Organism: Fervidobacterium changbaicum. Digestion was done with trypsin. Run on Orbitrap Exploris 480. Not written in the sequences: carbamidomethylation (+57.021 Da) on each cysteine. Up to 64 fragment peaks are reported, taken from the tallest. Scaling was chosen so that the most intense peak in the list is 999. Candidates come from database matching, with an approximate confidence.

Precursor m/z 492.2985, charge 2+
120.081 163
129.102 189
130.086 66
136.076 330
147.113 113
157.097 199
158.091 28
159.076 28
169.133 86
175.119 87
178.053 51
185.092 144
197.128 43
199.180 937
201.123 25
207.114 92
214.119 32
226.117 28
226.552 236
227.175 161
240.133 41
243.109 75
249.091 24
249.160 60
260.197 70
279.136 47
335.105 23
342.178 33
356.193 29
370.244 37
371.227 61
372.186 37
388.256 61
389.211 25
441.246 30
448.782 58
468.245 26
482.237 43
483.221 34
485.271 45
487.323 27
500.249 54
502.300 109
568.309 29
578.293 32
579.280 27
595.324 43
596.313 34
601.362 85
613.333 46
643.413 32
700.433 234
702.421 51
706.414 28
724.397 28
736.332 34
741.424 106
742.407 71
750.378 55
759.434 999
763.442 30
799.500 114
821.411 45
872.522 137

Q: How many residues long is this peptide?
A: 10 amino acid residues.

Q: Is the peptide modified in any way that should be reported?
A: Negative.

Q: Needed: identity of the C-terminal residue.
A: Lysine, i.e. K.

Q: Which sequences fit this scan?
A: SPVGGVVQIK
P(correct): 99%

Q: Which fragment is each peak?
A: y1 (147.11) | y2 (260.20) | y3 (388.26) | y4 (487.32) | y6 (643.41) | y7 (700.43) | y8 (799.50) | y9^2 (448.78) | b2 (185.09) | b8 (724.40) | y1-H2O (129.10) | y1-NH3 (130.09) | y3-H2O (370.24) | y3-NH3 (371.23) | a2 (157.10)

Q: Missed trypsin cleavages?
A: Zero missed sites.

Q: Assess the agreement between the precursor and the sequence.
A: +1.3 ppm, based on a calculated m/z of 492.2978.

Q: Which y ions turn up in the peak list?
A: y1, y2, y3, y4, y6, y7, y8 and y9.